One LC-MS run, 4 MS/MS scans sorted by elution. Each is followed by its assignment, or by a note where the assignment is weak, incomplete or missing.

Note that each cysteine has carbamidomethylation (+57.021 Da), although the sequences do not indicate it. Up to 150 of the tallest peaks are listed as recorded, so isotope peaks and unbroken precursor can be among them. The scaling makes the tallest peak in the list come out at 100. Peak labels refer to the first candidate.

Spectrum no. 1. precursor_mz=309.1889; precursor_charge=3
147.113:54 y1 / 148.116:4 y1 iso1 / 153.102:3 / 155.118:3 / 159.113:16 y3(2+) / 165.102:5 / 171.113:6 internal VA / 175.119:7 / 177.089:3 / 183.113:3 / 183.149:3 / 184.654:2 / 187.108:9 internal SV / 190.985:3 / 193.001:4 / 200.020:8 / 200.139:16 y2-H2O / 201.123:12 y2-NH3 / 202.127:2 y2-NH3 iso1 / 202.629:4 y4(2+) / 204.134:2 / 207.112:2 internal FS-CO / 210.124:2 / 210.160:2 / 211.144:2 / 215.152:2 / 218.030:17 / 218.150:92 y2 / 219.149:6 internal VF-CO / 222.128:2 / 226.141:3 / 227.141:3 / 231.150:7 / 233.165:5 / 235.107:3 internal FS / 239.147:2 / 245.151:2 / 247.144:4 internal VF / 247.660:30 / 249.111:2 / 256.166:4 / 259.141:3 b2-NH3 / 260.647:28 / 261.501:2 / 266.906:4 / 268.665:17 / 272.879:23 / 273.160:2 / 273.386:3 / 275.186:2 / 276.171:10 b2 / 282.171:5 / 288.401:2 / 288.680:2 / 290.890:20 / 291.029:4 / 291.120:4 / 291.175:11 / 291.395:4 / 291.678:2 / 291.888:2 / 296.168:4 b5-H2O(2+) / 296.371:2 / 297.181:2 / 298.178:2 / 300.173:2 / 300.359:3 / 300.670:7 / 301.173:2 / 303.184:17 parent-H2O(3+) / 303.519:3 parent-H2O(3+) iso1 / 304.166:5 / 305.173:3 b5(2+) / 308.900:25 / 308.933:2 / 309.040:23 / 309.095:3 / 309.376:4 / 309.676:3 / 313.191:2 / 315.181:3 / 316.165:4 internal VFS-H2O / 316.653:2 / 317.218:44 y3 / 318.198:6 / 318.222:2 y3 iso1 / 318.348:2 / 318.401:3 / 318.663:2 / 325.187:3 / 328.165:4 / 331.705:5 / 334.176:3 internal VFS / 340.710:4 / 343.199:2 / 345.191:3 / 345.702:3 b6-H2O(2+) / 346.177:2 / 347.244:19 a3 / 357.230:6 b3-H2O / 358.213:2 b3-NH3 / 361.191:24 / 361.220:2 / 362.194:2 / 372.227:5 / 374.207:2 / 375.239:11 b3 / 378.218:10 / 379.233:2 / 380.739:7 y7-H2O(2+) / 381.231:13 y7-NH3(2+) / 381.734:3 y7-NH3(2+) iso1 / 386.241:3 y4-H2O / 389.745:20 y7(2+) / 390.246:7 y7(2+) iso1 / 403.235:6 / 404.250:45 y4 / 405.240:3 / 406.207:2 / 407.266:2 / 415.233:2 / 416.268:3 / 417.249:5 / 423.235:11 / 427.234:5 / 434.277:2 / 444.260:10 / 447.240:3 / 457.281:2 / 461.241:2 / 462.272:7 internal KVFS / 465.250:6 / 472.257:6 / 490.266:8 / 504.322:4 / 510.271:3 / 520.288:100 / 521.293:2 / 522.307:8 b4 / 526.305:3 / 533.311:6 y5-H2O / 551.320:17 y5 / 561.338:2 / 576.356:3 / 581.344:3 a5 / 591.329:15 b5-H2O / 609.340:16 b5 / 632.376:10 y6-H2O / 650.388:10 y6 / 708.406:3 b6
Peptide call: FKVFSVAK
Confidence: confident, 99%
Alternatives: none found
Modified residues: none
Share of listed intensity explained: 46%
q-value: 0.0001
Residues whose order the peaks leave open: none

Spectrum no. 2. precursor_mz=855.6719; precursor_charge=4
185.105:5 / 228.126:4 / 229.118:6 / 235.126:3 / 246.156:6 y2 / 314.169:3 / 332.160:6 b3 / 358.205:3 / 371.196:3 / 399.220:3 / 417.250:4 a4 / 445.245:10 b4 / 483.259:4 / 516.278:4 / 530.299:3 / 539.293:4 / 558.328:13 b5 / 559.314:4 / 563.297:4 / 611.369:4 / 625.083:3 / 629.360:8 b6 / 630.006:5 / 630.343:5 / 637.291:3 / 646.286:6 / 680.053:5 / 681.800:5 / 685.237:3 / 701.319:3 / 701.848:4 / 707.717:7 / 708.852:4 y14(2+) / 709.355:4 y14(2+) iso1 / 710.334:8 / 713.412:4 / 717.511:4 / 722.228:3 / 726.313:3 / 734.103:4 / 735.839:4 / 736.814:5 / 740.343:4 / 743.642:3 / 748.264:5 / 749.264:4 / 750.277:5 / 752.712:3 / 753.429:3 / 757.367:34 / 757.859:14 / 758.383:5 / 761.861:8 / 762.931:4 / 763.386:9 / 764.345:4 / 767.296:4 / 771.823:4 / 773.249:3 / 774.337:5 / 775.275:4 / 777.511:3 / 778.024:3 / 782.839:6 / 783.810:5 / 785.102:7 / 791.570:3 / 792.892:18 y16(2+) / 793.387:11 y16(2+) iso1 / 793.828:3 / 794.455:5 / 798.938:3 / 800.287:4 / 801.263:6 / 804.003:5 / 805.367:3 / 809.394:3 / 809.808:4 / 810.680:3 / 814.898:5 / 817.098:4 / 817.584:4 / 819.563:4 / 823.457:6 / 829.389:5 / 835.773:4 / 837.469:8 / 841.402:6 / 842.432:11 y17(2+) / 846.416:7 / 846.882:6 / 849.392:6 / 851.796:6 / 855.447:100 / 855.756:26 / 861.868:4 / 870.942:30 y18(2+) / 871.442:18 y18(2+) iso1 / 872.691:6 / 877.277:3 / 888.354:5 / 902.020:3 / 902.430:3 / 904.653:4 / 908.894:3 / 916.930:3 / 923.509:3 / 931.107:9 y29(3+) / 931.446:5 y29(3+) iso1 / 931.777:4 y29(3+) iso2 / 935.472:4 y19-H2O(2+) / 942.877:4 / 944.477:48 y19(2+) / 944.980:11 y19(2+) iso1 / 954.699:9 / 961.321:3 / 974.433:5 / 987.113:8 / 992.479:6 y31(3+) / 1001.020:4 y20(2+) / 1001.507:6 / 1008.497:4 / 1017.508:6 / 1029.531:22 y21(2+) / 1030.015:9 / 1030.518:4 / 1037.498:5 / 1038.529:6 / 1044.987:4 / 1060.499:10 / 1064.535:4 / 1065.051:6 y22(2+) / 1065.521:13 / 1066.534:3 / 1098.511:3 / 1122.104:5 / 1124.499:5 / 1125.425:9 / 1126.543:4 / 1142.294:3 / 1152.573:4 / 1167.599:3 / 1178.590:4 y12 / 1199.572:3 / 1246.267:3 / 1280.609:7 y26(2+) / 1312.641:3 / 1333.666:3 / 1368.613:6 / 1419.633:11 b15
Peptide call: SPFLLASGSSDDNAGLFGVAPHTLGPHAGSSPEAR
Confidence: confident, 99%
Alternatives: none found
Modified residues: none
Share of listed intensity explained: 28%
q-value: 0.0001
Residues whose order the peaks leave open: S1-F3, S7-S9, S10-N13, A20-P21, H22-T23, L24-E33, A34-R35

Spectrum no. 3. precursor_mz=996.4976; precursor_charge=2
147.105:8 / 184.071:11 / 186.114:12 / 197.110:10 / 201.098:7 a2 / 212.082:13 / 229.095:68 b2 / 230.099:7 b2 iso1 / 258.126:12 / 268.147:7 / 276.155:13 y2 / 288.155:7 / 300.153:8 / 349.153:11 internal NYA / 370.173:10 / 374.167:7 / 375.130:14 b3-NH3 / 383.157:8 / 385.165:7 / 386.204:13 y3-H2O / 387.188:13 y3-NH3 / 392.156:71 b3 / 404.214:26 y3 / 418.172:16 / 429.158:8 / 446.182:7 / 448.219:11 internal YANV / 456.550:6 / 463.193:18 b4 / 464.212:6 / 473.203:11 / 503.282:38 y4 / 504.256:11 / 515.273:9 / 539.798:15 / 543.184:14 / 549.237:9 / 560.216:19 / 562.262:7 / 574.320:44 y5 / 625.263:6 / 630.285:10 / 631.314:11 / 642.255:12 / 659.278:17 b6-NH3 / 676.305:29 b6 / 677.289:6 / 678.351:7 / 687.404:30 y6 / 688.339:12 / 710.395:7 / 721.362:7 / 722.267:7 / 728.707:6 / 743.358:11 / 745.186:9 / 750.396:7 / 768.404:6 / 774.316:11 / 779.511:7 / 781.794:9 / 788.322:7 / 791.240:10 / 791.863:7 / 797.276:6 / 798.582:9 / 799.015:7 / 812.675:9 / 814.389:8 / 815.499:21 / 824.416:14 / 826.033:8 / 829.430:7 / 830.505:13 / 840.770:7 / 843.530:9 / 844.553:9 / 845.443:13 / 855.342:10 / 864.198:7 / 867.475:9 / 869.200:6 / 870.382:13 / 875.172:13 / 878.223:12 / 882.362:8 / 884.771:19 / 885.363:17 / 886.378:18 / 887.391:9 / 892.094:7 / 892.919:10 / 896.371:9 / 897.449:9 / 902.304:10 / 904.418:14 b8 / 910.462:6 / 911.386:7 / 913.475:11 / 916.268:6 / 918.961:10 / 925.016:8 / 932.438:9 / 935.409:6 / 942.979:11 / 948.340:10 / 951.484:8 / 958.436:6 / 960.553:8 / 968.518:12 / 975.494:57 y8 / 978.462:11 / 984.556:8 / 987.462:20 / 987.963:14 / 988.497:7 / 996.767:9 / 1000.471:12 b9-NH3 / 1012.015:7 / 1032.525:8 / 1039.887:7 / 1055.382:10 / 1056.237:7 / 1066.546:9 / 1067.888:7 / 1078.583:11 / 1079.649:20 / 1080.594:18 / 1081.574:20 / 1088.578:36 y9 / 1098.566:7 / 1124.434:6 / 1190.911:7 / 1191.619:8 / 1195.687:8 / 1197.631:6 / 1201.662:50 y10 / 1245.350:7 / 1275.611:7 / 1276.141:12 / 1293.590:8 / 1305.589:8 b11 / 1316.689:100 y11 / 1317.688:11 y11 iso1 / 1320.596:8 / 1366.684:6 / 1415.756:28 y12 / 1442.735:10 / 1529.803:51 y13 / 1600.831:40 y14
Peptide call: NNYANVDLICQIAVQEK
Confidence: confident, 99%
Alternatives: none found
Modified residues: only the fixed ones
Share of listed intensity explained: 42%
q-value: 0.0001
Residues whose order the peaks leave open: C10-Q11, E16-K17

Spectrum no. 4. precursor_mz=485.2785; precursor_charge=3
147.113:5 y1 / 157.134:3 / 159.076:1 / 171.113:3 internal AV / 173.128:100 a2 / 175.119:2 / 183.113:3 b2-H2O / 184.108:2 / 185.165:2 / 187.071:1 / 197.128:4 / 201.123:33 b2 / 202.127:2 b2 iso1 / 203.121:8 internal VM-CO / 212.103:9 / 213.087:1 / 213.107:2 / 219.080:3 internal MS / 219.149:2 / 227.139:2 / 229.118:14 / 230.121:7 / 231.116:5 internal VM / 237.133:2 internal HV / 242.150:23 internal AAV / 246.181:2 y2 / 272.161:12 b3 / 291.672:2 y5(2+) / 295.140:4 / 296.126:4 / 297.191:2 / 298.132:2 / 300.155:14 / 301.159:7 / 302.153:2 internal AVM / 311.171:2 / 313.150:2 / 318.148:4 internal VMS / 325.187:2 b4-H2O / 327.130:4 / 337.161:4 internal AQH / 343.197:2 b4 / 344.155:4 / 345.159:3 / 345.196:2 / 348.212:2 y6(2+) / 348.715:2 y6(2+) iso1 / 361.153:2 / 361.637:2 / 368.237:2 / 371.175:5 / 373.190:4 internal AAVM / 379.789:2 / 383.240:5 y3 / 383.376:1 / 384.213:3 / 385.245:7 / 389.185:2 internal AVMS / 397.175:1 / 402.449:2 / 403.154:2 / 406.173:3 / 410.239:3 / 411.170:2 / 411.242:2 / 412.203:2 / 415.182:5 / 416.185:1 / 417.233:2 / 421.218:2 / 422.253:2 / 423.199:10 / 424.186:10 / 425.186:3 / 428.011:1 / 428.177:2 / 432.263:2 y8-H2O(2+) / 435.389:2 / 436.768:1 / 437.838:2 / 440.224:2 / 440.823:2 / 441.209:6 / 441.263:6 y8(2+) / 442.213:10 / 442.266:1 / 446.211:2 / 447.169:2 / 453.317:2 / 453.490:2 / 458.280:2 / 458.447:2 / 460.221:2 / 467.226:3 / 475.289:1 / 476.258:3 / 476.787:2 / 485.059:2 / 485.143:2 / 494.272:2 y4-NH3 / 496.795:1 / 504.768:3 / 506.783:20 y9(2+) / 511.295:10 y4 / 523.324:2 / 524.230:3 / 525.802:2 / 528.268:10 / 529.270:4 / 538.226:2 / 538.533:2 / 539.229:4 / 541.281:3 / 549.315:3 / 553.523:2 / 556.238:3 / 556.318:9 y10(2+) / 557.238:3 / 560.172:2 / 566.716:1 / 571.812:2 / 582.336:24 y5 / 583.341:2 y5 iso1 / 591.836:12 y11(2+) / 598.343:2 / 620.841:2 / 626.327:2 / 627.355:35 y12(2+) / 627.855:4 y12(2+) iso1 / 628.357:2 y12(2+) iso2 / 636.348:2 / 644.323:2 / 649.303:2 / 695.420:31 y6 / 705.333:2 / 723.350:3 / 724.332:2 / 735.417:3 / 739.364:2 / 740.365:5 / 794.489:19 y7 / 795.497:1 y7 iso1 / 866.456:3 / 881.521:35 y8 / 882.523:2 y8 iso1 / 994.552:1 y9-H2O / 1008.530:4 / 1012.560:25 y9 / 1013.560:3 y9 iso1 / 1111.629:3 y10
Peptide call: SIAAVMSVLAQHVK
Confidence: possible, 50%
Alternatives: SLAAVMSVLAQHVK (possible, 50%)
These differ only by I and L, which have the same mass.

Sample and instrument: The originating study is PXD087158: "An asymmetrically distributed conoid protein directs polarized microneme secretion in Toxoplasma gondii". The sample derives from Toxoplasma gondii ME49. Sample conditions: extract: streptavidin enrichment of biotinylated proteins, in-gel tryptic digest. Peptides were produced with trypsin as the protease.